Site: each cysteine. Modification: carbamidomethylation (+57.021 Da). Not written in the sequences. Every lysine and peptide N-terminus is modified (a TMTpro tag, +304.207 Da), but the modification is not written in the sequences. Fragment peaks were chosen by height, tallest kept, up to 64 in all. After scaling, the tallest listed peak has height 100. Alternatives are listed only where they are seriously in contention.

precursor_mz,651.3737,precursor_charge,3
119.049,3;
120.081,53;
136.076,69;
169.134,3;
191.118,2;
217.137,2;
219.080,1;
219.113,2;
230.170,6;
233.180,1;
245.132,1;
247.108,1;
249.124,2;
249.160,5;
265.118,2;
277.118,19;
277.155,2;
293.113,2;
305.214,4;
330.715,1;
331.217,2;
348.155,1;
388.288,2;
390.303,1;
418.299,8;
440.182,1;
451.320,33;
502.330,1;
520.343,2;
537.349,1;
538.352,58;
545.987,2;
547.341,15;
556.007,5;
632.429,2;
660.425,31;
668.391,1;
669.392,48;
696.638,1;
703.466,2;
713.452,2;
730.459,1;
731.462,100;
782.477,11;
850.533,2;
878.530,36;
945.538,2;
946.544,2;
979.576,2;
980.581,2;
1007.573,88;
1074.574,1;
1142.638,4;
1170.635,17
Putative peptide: LELAFEYLMSK
Est. probability: 99%
Modified residues: only the fixed ones; Molecular formula: C79[13C]14H148N14[15N]4O24S; Calculated monoisotopic mass: 1951.0986 Da; Precursor error: +0.4 ppm; Observed mass: 1951.099 Da; Stretches of unproven order: none
Ions assigned: 120.081 (imm. F), 136.076 (imm. Y), 191.118 (internal-AF-CO), 217.137 (internal-LM-CO), 219.080 (internal-MS), 219.113 (internal-AF), 245.132 (internal-LM), 249.124 (internal-FE-CO), 249.160 (internal-YL-CO), 265.118 (internal-EY-CO), 277.118 (internal-FE), 277.155 (internal-YL), 293.113 (internal-EY), 305.214 (whole tag), 348.155 (internal-AFE), 390.303 (a1), 418.299 (b1), 440.182 (internal-FEY), 451.320 (y1), 520.343 (y2-H2O), 538.352 (y2), 547.341 (b2), 632.429 (a3), 660.425 (b3), 669.392 (y3), 703.466 (a4), 713.452 (b4-H2O), 731.462 (b4), 782.477 (y4), 850.533 (a5), 878.530 (b5), 945.538 (y5), 979.576 (a6), 980.581 (a6 isotope), 1007.573 (b6), 1074.574 (y6), 1142.638 (a7), 1170.635 (b7)

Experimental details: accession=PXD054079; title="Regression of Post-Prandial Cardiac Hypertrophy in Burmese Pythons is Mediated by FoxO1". Organism of origin: Python bivittatus. Experimental condition: material: heart ventricle tissue; mixed: pooled feeding timepoints (TMT multiplex). Proteins were cut into peptides with trypsin. Spectrometer: Q Exactive HF-X. Fragment m/z values are singly charged equivalents where a charge could be assigned, and as recorded otherwise.